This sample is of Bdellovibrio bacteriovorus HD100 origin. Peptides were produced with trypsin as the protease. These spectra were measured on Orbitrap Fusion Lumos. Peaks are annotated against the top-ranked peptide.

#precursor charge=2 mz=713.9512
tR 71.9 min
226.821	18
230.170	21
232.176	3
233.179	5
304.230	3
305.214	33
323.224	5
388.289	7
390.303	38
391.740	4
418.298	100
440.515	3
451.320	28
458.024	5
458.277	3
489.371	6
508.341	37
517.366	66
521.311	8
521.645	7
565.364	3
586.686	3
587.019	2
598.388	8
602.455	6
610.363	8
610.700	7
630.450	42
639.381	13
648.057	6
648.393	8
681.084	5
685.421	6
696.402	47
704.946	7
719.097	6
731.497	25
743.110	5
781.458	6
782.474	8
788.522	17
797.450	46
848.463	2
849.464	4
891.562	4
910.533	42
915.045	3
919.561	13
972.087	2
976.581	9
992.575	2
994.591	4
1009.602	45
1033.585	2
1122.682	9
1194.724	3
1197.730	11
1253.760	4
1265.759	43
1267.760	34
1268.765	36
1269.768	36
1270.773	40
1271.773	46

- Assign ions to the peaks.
  intact tag 305.214, a1 390.303, b1 418.298, y1 451.320, a2 489.371, y2 508.341, b2 517.366, a3 602.455, b3 630.450, y3 639.381, y4 696.402, precursor-H2O++ 704.946, b4 731.497, b5 788.522, y5 797.450, a6 891.562, y6 910.533, b6 919.561, b7 976.581, y7-NH3 992.575, y7 1009.602

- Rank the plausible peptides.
  [TMTpro]-IVLTGMGK[TMTpro] (99%)

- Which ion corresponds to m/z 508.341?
  m/z 508.341 corresponds to y2, i.e. the last 2 residues (GK), charge 1+.

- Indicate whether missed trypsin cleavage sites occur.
  None were missed.

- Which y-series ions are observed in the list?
  y1, y2, y3, y4, y5, y6 and y7.

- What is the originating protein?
  Polysialic acid capsule expression protein (kpsF, Q6MPN9), residues 44 to 51.